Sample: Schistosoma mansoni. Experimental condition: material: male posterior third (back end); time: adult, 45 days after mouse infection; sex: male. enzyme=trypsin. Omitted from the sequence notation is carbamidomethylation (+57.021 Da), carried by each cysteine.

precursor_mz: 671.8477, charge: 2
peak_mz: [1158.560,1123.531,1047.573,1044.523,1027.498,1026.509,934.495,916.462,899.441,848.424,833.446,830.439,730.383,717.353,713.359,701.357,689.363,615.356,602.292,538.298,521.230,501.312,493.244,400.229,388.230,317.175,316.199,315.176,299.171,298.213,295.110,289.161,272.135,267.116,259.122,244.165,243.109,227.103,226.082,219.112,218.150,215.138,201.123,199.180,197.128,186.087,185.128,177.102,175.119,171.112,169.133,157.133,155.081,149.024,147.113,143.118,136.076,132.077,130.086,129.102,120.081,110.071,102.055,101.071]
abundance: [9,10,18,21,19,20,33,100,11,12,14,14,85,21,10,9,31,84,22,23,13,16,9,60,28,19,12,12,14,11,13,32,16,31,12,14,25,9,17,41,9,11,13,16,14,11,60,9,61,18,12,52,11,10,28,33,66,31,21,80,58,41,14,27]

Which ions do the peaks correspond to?
imm(Q) at 101.07, a(2) at 157.13, y(1) at 175.12, b(2) at 185.13, y(2)-NH3 at 272.14, y(2) at 289.16, b(3) at 299.17, y(3) at 388.23, y(4) at 501.31, y(5) at 615.36, y(6)-NH3 at 713.36, y(6) at 730.38, y(7)-NH3 at 899.44, y(7) at 916.46, y(8)-H2O at 1026.51, y(8)-NH3 at 1027.50, y(8) at 1044.52, y(9) at 1158.56

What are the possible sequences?
LANQWDNLVNR
P(correct): 99%